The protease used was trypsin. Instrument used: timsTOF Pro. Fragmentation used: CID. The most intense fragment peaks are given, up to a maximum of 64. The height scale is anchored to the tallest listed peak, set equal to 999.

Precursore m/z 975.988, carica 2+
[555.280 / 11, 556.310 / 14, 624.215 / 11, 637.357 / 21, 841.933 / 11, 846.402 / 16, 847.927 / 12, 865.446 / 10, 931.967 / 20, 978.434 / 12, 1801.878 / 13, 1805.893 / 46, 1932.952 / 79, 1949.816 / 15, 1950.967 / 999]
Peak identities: 637.357 -> b6, 865.446 -> b8, 846.402 -> b15^2+, 847.927 -> y16-H2O^2+, 1950.967 -> prec
Hits: {"THTIAINNANTFQHQLGA": 0.60, "something else": 0.40}
Measured neutral mass: 1949.961 Da